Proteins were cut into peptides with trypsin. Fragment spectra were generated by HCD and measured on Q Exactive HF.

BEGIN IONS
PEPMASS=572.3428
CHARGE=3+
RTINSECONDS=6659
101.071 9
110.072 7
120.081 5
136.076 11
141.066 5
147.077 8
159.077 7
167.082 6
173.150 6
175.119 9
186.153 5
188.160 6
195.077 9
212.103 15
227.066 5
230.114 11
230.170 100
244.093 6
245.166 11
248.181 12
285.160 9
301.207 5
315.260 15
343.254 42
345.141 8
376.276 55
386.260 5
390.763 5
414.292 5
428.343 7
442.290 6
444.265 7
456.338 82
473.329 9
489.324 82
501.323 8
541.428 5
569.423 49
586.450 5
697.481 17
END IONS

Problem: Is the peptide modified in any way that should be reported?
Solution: Yes. Modification list: a TMT 6/10/11-plex tag on the N-terminus, oxidation on P10 and a TMT 6/10/11-plex tag on K11.

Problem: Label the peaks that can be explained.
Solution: 376.276 = y1, 489.324 = y2, 245.166 = y2++, 343.254 = b1, 456.338 = b2, 569.423 = b3, 697.481 = b4, 315.260 = a1, 428.343 = a2, 541.428 = a3, 212.103 = int. QT-H2O, 230.114 = int. QT, 244.093 = int. QD, 345.141 = int. TQD, 101.071 = immonium Q, 230.170 = whole tag

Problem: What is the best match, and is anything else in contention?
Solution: [+229.1629]-LLIQTQDANP[+15.9949]K[+229.1629]
Estimated confidence: good

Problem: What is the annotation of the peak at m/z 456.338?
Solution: Ion: b2. m/z: 456.338. Corresponds to the first 2 residues (LL), charge 1+.